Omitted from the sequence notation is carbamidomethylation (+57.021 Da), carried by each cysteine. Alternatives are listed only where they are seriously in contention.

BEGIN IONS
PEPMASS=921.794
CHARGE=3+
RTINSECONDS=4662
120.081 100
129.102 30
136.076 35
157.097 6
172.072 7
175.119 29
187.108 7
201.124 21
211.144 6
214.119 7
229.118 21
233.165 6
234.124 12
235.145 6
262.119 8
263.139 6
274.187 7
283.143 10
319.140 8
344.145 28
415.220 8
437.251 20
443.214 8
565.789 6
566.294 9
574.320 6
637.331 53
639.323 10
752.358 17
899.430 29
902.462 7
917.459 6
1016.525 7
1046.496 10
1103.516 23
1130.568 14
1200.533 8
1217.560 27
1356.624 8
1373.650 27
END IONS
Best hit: VEDVKGTTSVNFLGVNGFFDAEYVR
Confidence: 99%
Could also be: none close
Share of listed intensity explained: 95%; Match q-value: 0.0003; Protein match: Outer membrane protein beta-barrel domain-containing protein (TDE_1717, Q73LZ5); Location: 40-64; Species: Treponema denticola; Neutral mass: 2762.360 Da; Order taken from the database: V1-E2, K5-S9, G14-V15
Annotated peaks:
175.12 y1
274.19 y2
437.25 y3
566.29 y4
637.33 y5
752.36 y6
899.43 y7
1046.50 y8
1103.52 y9
1217.56 y10
1373.65 y12
229.12 b2
344.15 b3
443.21 b4
917.46 b9
1016.53 b10
1130.57 b11
565.79 b11^2+
639.32 b12^2+
1200.53 y10-NH3
1356.62 y12-NH3
201.12 a2
415.22 a4
129.10 GV-CO internal
157.10 GV internal
172.07 NG internal
187.11 SV internal
214.12 VN internal
234.12 NF-CO internal
235.15 YV-CO internal
262.12 NF internal
263.14 YV internal
319.14 NGF internal
120.08 immonium F
136.08 immonium Y

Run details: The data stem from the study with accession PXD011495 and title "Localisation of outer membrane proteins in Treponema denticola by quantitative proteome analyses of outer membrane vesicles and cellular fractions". Organism of origin: Treponema denticola ATCC 35405. Conditions of this sample: strain: ATCC 35405. Peptides were produced with trypsin as the protease. The mass spectrometer used was Q Exactive, with HCD as the fragmentation method.